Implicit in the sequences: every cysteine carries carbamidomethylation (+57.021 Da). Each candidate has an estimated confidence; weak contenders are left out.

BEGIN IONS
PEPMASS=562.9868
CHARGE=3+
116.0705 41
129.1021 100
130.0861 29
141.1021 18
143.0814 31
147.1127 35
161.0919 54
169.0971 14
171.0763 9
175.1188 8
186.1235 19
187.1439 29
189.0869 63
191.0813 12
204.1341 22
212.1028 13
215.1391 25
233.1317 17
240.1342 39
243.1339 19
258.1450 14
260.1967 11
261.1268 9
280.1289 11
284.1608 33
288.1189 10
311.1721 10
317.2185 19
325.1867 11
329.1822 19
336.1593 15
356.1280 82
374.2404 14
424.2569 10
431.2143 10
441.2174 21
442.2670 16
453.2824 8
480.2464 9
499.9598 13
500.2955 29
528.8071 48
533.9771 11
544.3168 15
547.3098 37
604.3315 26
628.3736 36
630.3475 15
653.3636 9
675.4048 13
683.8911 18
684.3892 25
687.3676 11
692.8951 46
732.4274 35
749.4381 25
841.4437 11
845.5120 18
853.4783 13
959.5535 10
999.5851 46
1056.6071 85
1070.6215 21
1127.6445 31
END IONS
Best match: no reliable match
Neutral mass: 1685.939 Da

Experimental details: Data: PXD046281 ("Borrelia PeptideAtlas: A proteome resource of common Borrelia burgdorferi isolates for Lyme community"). Sample source (organism): Borreliella burgdorferi. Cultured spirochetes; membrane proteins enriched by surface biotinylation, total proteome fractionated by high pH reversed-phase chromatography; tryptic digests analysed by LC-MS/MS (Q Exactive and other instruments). Sample conditions: run type: fraction series; strain: B31-5A4; extract: total proteome, high pH reversed-phase fractionation; fraction: fraction 3.